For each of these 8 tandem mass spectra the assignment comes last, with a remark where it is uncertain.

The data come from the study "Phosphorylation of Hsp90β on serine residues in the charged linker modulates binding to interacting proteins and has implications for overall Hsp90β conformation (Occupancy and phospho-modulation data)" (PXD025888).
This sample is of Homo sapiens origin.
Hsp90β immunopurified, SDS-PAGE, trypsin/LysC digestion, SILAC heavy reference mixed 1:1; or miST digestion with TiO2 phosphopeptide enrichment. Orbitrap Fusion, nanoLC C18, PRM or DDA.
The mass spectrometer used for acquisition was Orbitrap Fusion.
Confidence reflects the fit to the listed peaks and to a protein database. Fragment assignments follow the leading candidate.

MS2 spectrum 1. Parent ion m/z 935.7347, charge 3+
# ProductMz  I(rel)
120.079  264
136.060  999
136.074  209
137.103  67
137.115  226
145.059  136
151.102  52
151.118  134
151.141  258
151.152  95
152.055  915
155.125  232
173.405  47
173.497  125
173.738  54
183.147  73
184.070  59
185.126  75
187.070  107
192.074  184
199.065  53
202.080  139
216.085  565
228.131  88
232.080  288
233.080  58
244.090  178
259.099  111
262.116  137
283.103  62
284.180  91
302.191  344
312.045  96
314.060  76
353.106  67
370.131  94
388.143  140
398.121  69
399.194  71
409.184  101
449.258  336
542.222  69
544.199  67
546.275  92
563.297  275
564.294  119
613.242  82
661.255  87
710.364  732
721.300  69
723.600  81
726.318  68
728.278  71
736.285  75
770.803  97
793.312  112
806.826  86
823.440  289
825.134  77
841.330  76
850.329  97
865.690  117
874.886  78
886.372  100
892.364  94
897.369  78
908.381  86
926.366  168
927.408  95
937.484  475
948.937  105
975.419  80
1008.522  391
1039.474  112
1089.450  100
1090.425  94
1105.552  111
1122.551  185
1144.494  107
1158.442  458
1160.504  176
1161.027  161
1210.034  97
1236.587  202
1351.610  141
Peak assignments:
155.125 → y1 +K(+8.01)
302.191 → y2 +F
449.258 → y3 +F
563.297 → y4 +N
710.364 → y5 +F
823.440 → y6 +I
937.484 → y7 +N
1008.522 → y8 +A
1122.551 → y9 +N
1236.587 → y10 +N
1351.610 → y11 +D
145.059 → b2 +SG
202.080 → b3 +G
259.099 → b4 +G
388.143 → b5 +E
926.366 → b9
1089.450 → b10 +Y
137.115 → y1-H2O
284.180 → y2-H2O
546.275 → y4-NH3
1105.552 → y9-NH3
1160.504 → y19-H3PO4++
184.070 → b3-H2O
370.131 → b5-H2O
1158.442 → b11-H3PO4
736.285 → b14-H3PO4++
793.312 → b15-H3PO4++
850.329 → b16-H3PO4++
187.070 → internal-GE
228.131 → internal-NI
244.090 → internal-EN
262.116 → internal-FN
409.184 → internal-FNF
613.242 → internal-PTDNNA
120.079 → immonium F
136.074 → immonium Y
564.294 → y4 isotope
Assignment: SGGGENEER(+10.01)YS(+79.97)PTDNNANIFNFFK(+8.01)
Posterior probability: 95%
Other candidates: none
Modified residues: a heavy SILAC label on R9, phosphorylation on S11 and a heavy SILAC label on K24; Explained intensity: 52%; Bond coverage: 17 of 23; Source protein: Serine/threonine-protein kinase PLK4 (PLK4, O00444)

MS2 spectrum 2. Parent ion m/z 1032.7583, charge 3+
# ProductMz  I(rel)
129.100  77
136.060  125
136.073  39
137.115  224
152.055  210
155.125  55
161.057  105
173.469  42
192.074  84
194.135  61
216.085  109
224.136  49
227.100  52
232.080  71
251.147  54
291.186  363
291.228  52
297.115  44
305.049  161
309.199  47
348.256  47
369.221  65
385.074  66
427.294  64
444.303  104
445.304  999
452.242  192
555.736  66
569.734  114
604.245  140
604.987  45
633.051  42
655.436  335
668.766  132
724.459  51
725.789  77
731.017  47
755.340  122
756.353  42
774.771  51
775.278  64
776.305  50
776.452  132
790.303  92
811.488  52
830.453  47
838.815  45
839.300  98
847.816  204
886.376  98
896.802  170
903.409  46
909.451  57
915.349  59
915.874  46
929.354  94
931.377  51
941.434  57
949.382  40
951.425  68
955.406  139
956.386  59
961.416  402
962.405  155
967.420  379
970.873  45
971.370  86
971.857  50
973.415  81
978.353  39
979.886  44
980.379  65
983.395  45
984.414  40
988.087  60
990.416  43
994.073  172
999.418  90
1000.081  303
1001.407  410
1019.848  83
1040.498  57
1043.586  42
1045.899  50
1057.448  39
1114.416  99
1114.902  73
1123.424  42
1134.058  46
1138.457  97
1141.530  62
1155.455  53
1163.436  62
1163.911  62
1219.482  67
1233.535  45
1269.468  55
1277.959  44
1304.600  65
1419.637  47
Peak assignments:
155.125 → y1 +K(+8.01)
291.228 → y2 +K(+8.01)
348.256 → y3 +G
445.304 → y4 +P
655.436 → y6 +PL
909.451 → y8 +SS(+79.97)
1040.498 → y9 +M
1141.530 → y10 +T
1304.600 → y11 +Y
1419.637 → y12 +D
979.886 → y16++
224.136 → b2 +GR(+10.01)
452.242 → b4 +LD
755.340 → b7 +SSE
886.376 → b8 +M
1001.407 → b9 +D
1138.457 → b10 +H
569.734 → b10++
774.771 → b13++ +S(+79.97)EN
839.300 → b14++ +E
896.802 → b15++ +D
978.353 → b16++ +Y
137.115 → y1-H2O
427.294 → y4-H2O
724.459 → y7-H3PO4
811.488 → y8-H3PO4
1043.586 → y10-H3PO4
970.873 → y16-H2O++
971.370 → y16-NH3++
999.418 → y17-H3PO4++
983.395 → b9-H2O
604.245 → b11-H3PO4++
668.766 → b12-H3PO4++
725.789 → b13-H3PO4++
790.303 → b14-H3PO4++
847.816 → b15-H3PO4++
929.354 → b16-H3PO4++
1019.848 → b17-H2O++
973.415 → a9
1000.081 → precursor-H3PO4+++
194.135 → internal-GK(+8.01)
291.186 → internal-PGK(+8.01)
136.073 → immonium Y
756.353 → b7 isotope
775.278 → b13++ isotope
971.857 → y16-NH3++ isotope
980.379 → y16++ isotope
984.414 → b9-H2O isotope
Assignment: GR(+10.01)LDSSEMDHS(+79.97)ENEDYTMSS(+79.97)PLPGK(+8.01)K(+8.01)
Posterior probability: 90%
Other candidates: GR(+10.01)LDSSEMDHS(+79.97)ENEDYTMS(+79.97)SPLPGK(+8.01)K(+8.01) [10%]
Modified residues: a heavy SILAC label on R2, phosphorylation on S11, phosphorylation on S20, a heavy SILAC label on K25 and a heavy SILAC label on K26; Explained intensity: 57%; Bond coverage: 17 of 25; Source protein: Sister chromatid cohesion protein PDS5 homolog B (PDS5B, Q9NTI5)

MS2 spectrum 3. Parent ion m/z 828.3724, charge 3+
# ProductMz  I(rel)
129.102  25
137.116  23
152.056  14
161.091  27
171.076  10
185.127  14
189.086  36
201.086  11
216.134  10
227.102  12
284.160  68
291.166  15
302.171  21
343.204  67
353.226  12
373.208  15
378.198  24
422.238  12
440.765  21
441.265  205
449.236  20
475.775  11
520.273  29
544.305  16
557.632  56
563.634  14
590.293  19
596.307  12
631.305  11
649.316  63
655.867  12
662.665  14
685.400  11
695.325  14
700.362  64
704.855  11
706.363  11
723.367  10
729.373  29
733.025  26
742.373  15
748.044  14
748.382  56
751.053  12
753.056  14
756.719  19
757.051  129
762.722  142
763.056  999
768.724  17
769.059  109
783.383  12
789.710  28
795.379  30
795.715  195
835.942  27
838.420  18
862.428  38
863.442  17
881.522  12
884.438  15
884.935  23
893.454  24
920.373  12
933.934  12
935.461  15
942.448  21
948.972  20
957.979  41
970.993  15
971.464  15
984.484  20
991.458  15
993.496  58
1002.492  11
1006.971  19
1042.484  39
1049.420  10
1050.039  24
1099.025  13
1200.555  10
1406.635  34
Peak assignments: -
Assignment: unknown

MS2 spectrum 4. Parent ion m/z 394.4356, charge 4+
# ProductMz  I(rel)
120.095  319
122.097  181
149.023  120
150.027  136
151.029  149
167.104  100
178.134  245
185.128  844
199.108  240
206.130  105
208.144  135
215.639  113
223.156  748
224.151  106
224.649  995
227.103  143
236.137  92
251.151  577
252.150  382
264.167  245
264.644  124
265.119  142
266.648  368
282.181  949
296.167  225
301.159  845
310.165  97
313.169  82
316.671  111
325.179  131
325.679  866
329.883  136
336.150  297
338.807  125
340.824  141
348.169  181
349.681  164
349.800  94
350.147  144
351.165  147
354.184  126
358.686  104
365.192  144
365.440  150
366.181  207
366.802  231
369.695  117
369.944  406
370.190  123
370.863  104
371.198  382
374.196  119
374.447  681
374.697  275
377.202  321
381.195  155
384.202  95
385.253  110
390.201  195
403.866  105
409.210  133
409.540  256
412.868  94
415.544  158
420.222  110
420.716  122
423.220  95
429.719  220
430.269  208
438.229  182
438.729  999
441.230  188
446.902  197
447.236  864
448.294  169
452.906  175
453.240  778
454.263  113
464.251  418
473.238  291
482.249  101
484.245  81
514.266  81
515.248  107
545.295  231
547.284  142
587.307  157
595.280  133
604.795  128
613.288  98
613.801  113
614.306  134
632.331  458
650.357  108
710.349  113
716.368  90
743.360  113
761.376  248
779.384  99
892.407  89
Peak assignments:
185.128 → y1 +R(+10.01)
282.181 → y2 +P
448.294 → y3 +R(+10.01)
224.649 → y3++
650.357 → y5 +SD
325.679 → y5++
779.384 → y6 +E
390.201 → y6++
438.729 → y7++ +P
251.151 → b2 +HL
366.181 → b3 +D
266.648 → b4++ +R(+10.01)
350.147 → b5++ +S(+79.97)
264.167 → y2-H2O
632.331 → y5-H2O
316.671 → y5-H2O++
761.376 → y6-H2O
381.195 → y6-H2O++
429.719 → y7-H2O++
473.238 → y8-H3PO4++
613.801 → y10-H3PO4++
348.169 → b3-H2O
301.159 → b5-H3PO4++
349.681 → b6-H3PO4++
223.156 → a2
369.944 → precursor-H3PO4++++
199.108 → internal-PE-CO
227.103 → internal-PE
595.280 → internal-PESDR(+10.01)
370.190 → precursor-H3PO4++++ isotope
614.306 → y10-H3PO4++ isotope
Assignment: HLDR(+10.01)S(+79.97)PESDR(+10.01)PR(+10.01)
Posterior probability: 98%
Other candidates: none
Modified residues: a heavy SILAC label on R4, phosphorylation on S5, a heavy SILAC label on R10 and a heavy SILAC label on R12; Explained intensity: 48%; Bond coverage: 9 of 11; Source protein: RNA-binding protein 15 (RBM15, Q96T37)

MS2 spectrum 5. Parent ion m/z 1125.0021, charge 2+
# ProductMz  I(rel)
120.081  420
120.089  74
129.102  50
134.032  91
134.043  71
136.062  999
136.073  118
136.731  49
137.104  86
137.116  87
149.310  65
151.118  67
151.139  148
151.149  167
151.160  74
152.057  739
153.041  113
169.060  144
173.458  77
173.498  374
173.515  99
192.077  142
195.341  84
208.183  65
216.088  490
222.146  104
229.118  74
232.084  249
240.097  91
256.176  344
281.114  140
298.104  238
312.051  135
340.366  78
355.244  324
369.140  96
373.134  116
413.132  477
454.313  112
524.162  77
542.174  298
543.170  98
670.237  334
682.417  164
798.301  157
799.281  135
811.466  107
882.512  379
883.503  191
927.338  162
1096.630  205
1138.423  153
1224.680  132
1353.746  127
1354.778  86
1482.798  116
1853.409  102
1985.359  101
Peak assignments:
256.176 → y2 +TK(+8.01)
355.244 → y3 +V
454.313 → y4 +V
682.417 → y6 +DL
811.466 → y7 +E
882.512 → y8 +A
1096.630 → y10 +TI
1224.680 → y11 +Q
1353.746 → y12 +E
137.116 → y1-H2O
169.060 → b2-H3PO4
298.104 → b3-H3PO4
413.132 → b4-H3PO4
542.174 → b5-H3PO4
670.237 → b6-H3PO4
798.301 → b7-H3PO4
927.338 → b8-H3PO4
373.134 → internal-DEQ
543.170 → b5-H3PO4 isotope
883.503 → y8 isotope
Assignment: (+42.01)-S(+79.97)GEDEQQEQTIAEDLVVTK(+8.01)
Posterior probability: 99%
Other candidates: none
Modified residues: acetylation on the N-terminus, phosphorylation on S1 and a heavy SILAC label on K19; Explained intensity: 40%; Bond coverage: 9 of 18; Source protein: Proliferation-associated protein 2G4 (PA2G4, Q9UQ80)

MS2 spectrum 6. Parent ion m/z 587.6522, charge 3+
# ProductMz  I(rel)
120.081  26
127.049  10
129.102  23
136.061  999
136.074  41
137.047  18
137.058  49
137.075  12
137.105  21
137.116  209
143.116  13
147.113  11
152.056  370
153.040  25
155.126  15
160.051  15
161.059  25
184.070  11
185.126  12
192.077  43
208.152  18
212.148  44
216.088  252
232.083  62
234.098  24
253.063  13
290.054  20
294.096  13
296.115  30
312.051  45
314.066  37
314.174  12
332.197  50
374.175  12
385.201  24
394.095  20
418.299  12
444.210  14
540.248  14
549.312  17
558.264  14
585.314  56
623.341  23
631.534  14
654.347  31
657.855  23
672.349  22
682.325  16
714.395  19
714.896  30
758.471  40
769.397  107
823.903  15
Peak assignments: -
Assignment: none found

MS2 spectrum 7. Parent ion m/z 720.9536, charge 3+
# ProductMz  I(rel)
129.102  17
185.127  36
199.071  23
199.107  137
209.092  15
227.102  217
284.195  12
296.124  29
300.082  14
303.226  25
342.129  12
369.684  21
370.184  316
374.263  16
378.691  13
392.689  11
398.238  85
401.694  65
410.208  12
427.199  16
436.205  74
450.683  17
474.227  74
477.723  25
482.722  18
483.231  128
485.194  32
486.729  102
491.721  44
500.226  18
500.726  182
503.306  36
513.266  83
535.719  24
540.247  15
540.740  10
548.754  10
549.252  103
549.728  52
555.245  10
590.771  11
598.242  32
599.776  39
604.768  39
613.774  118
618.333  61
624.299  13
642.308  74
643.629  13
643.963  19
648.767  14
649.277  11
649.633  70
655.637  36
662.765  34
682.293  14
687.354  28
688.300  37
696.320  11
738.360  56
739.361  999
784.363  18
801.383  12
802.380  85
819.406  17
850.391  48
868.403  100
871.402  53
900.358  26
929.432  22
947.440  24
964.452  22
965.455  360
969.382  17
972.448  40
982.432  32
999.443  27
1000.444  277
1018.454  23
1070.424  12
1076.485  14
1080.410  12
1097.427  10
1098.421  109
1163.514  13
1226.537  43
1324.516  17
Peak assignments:
185.127 → y1 +R(+10.01)
284.195 → y2 +V
398.238 → y3 +N
513.266 → y4 +D
642.308 → y5 +E
739.361 → y6 +P
370.184 → y6++
868.403 → y7 +E
965.455 → y8 +P
483.231 → y8++
303.226 → b2 +R(+10.01)K(+8.01)
374.263 → b3 +A
503.306 → b4 +E
618.333 → b5 +D
900.358 → b7 +S(+79.97)D
450.683 → b7++
624.299 → y5-H2O
850.391 → y7-H2O
947.440 → y8-H2O
474.227 → y8-H2O++
1076.485 → y9-H2O
1163.514 → y10-H3PO4
687.354 → b6-H3PO4
802.380 → b7-H3PO4
401.694 → b7-H3PO4++
969.382 → b8-H3PO4
485.194 → b8-H3PO4++
1098.421 → b9-H3PO4
598.242 → b10-H3PO4++
1324.516 → b11-H3PO4
662.765 → b11-H3PO4++
688.300 → precursor-H3PO4+++
199.107 → internal-EP-CO
209.092 → internal-EP-H2O
227.102 → internal-EP
342.129 → internal-PED
555.245 → internal-PEDNV
Assignment: R(+10.01)K(+8.01)AEDS(+79.97)DS(+79.97)EPEPEDNVR(+10.01)
Posterior probability: 99%
Other candidates: none
Modified residues: a heavy SILAC label on R1, a heavy SILAC label on K2, phosphorylation on S6, phosphorylation on S8 and a heavy SILAC label on R17; Explained intensity: 64%; Bond coverage: 13 of 16; Source protein: 5'-3' exoribonuclease 2 (XRN2, Q9H0D6)

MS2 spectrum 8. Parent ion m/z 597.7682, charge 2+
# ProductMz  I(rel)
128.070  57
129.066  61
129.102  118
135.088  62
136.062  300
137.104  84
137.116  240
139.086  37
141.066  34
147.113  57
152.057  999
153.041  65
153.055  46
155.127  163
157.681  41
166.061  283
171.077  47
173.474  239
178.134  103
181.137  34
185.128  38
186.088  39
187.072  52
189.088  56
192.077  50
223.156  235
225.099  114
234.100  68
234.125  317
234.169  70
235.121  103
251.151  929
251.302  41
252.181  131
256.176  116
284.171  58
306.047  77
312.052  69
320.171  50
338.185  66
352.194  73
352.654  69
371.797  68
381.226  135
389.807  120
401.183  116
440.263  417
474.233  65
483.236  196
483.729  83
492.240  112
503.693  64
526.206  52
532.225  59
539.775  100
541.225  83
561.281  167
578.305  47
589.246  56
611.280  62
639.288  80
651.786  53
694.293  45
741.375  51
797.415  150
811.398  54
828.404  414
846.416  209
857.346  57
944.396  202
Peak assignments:
155.127 → y1 +K(+8.01)
256.176 → y2 +T
440.263 → y4 +PS
694.293 → y6 +SS(+79.97)
857.346 → y7 +Y
944.396 → y8 +S
541.225 → y9++ +H
251.151 → b2 +LH
338.185 → b3 +S
137.116 → y1-H2O
846.416 → y8-H3PO4
492.240 → y9-H3PO4++
532.225 → y9-H2O++
320.171 → b3-H2O
483.236 → b4-H2O
223.156 → a2
589.246 → precursor-NH3++
Assignment: LHSYSS(+79.97)PSTK(+8.01)
Posterior probability: 75%
Other candidates: LHSYS(+79.97)SPSTK(+8.01) [20%]
Source protein: RNA-binding protein 15 (RBM15, Q96T37)